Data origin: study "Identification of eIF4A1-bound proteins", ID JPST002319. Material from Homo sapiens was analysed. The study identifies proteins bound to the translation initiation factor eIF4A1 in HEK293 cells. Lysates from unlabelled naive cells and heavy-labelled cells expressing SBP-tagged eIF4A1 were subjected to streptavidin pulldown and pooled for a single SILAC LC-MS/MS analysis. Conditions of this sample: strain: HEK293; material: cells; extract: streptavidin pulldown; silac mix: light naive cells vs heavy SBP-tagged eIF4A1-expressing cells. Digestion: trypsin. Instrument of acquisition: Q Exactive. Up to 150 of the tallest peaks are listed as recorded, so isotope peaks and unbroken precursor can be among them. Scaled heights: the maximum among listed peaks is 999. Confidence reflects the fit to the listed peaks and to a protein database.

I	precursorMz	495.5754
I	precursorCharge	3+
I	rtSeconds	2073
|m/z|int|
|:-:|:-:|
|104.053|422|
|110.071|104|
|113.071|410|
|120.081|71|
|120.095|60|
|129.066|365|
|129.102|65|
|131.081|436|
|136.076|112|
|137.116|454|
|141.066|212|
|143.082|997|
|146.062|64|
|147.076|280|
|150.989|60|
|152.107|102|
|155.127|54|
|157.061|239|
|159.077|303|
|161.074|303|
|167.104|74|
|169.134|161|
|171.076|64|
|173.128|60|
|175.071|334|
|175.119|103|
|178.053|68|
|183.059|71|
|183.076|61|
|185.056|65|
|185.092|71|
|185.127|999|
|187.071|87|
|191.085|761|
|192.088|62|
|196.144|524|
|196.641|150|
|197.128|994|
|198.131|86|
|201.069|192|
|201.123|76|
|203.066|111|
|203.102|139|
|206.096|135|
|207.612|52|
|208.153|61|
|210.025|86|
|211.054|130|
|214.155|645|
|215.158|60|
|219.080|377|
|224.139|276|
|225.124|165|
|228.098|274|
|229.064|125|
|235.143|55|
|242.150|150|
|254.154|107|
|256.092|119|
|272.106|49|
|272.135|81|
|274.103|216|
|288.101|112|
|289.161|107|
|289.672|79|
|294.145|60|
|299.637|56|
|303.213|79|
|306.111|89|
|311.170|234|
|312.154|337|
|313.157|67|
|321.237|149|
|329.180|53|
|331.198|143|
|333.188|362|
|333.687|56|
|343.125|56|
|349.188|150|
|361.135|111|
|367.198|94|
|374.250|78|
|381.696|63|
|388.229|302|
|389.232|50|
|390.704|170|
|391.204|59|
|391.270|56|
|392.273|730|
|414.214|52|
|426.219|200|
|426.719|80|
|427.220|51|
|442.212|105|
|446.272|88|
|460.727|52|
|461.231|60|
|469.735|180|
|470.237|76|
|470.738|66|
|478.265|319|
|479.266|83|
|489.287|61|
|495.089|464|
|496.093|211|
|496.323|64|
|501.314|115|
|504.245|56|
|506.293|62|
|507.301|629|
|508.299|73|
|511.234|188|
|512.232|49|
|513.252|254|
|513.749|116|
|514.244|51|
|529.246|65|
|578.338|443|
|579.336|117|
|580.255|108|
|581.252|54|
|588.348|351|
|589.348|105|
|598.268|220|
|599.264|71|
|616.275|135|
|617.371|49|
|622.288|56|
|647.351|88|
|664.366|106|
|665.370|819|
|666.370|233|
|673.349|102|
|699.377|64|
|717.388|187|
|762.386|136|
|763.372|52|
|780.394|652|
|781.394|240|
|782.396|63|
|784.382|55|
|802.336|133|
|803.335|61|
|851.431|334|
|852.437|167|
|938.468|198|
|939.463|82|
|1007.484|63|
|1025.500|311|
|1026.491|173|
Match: QLSMSSADSADAK(+8)R(+10) (confidence 99%)
Mass error: -0.8 ppm
Matched intensity: 59%
Cleavages seen: 12 of 13
Protein match: Protein PRRC2B (PRRC2B, Q5JSZ5)
Precursor neutral mass: 1483.704 Da
Peak assignments:
mz,ion
185.127,y1
321.237,y2
392.273,y3
196.641,y3²⁺
507.301,y4
254.154,y4²⁺
578.338,y5
289.672,y5²⁺
665.370,y6
333.188,y6²⁺
780.394,y7
390.704,y7²⁺
851.431,y8
426.219,y8²⁺
938.468,y9
469.735,y9²⁺
1025.500,y10
513.252,y10²⁺
622.288,y12²⁺
242.150,b2
329.180,b3
489.287,y4-H2O
647.351,y6-H2O
762.386,y7-H2O
763.372,y7-NH3
381.696,y7-H2O²⁺
460.727,y9-H2O²⁺
1007.484,y10-H2O
504.245,y10-H2O²⁺
224.139,b2-H2O
225.124,b2-NH3
311.170,b3-H2O
312.154,b3-NH3
442.212,b4-H2O
529.246,b5-H2O
616.275,b6-H2O
802.336,b8-H2O
214.155,a2
131.081,int SA-CO
141.066,int SA-H2O
147.076,int SS-CO
157.061,int SS-H2O
159.077,int SA
173.128,int LS-CO
175.071,int SS
185.056,int DS-H2O
187.071,int AD
191.085,int SM-CO
201.069,int SM-H2O
201.123,int LS
203.066,int DS
208.153,int AK(+8)
219.080,int SM
256.092,int SAD-H2O
274.103,int SAD
288.101,int SMS-H2O
306.111,int SMS
361.135,int SSAD
104.053,M immonium
192.088,int SM-CO iso1
215.158,a2 iso1
313.157,b3-NH3 iso1
333.687,y6²⁺ iso1
391.204,y7²⁺ iso1
426.719,y8²⁺ iso1
427.220,y8²⁺ iso2
461.231,y9-H2O²⁺ iso1
470.237,y9²⁺ iso1
470.738,y9²⁺ iso2
508.299,y4 iso1
513.749,y10²⁺ iso1
579.336,y5 iso1
666.370,y6 iso1
781.394,y7 iso1
782.396,y7 iso2
803.335,b8-H2O iso1
852.437,y8 iso1